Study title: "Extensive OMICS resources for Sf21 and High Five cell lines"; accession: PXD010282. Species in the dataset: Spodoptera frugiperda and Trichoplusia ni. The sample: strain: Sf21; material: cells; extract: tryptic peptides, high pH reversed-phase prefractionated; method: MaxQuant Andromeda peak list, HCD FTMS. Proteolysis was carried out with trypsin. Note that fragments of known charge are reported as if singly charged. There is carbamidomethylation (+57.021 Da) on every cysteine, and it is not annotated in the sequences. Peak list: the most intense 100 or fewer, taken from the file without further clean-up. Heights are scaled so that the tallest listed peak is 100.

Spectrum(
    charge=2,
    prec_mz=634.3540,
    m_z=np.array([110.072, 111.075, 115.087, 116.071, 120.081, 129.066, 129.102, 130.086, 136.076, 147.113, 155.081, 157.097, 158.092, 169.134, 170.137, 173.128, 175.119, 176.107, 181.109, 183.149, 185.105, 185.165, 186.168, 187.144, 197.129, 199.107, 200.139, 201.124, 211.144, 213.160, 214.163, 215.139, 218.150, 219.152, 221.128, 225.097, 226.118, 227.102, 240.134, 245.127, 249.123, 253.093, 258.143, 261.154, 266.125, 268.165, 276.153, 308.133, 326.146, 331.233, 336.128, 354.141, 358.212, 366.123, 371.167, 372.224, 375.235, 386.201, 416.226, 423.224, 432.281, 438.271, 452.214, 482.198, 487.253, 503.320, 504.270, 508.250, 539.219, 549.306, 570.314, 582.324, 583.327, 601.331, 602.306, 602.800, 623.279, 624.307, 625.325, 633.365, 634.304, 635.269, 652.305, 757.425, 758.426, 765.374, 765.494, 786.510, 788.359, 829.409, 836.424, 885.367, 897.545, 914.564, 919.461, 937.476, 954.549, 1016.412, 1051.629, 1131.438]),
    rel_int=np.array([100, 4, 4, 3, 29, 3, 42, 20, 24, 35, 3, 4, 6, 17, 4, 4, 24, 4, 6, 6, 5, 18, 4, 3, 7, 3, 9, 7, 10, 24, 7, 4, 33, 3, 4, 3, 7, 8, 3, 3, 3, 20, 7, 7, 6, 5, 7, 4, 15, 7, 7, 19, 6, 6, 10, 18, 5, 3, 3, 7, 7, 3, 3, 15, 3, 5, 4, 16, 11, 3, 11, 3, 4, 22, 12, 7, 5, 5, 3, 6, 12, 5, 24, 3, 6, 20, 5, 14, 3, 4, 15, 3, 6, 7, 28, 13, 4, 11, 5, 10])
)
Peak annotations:
mz,ion
110.072,H immonium
111.075,H immonium isotope
129.102,y1-H2O
130.086,y1-NH3
147.113,y1
200.139,y2-H2O
201.124,y2-NH3
218.150,y2
219.152,y2 isotope
326.146,a3
331.233,y3
336.128,b3-H2O
354.141,b3
432.281,y4
482.198,b4
503.320,y5
539.219,b5
624.307,a6
652.305,b6
786.510,y8
836.424,b8
897.545,y9-NH3
914.564,y9
919.461,b9-H2O
937.476,b9
1051.629,y10
Ranked matches:
1) (fo)-TSHQGLLATIAK: 90%
Calculated monoisotopic mass: 1266.6932 Da | Mass error: +0.2 ppm | Explained intensity: 45% | Bonds covered: 10 of 11 | Measured neutral mass: 1266.693 Da | Order not shown by the fragments: T1-S2